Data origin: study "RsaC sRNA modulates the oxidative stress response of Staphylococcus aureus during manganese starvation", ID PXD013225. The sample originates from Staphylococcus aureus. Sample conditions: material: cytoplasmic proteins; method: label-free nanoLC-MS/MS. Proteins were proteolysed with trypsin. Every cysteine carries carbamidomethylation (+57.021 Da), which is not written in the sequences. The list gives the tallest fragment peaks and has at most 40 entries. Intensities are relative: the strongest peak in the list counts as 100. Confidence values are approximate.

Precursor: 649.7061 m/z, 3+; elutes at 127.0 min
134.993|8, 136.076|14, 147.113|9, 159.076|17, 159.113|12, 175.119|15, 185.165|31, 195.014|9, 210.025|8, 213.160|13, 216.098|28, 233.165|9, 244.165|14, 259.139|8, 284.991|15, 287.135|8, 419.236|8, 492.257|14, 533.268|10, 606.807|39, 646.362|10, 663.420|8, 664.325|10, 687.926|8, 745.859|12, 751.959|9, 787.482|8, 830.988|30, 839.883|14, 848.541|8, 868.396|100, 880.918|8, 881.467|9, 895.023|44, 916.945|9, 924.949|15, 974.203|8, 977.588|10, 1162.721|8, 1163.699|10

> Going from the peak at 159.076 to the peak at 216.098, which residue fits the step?
The step is 57.022; glycine (G) has residue mass 57.021 and matches it.

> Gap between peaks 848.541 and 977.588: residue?
The gap is 129.047, which matches glutamate (E), residue mass 129.043.

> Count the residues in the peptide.
Length: 19 residues.

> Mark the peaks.
y1 175.119
y5 663.420
y7 848.541
y8 977.588
y12^2+ 687.926
y13^2+ 751.959
y14^2+ 787.482
y15^2+ 830.988
y17^2+ 895.023
b2 159.076
b3 216.098
b4 287.135
a4 259.139
imm. Y 136.076

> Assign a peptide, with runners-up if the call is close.
SAGASAQVLGKEGKYVLIR
Match confidence: confident